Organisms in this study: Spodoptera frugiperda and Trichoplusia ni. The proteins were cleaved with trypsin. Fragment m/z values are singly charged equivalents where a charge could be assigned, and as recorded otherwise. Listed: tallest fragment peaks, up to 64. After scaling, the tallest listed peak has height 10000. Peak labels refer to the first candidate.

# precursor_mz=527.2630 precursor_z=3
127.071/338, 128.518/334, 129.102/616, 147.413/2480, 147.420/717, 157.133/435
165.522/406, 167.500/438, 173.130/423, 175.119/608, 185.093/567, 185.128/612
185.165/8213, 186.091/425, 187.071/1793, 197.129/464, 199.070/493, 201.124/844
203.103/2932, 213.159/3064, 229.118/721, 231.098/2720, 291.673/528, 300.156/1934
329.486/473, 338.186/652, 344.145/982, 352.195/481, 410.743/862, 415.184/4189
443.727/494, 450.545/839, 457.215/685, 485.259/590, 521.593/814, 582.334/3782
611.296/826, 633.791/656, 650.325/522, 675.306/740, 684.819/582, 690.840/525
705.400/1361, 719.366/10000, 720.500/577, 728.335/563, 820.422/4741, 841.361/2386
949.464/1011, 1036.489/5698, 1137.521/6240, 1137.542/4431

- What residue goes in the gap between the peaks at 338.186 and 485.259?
  The gap comes to 147.073. The residue that fits is phenylalanine (F), residue mass 147.068.

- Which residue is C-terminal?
  Arginine, written R.

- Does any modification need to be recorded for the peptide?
  No modification to report.

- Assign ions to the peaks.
  y1 +R = 175.119 | y2 +Y = 338.186 | y3 +F = 485.259 | y5 +PH = 719.366 | y6 +T = 820.422 | y7 +E = 949.464 | y8 +S = 1036.489 | y9 +T = 1137.542 | y10^2 +E = 633.791 | b2 +VL = 213.159 | y11-H2O^2 = 675.306 | a2 = 185.165 | precursor-NH3^3 = 521.593 | int TE-CO = 203.103 | int TE = 231.098 | int SETP = 415.184

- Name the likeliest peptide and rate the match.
  VLTETSETPHFYR
How sure: 0.99

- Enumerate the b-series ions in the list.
  b2.

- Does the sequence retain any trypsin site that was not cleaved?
  No site was missed.

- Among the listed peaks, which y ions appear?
  y1, y2, y3, y5, y6, y7, y8, y9 and y10.

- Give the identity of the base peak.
  That's y5 at m/z 719.366, in other words the last 5 residues (PHFYR), charge 1+.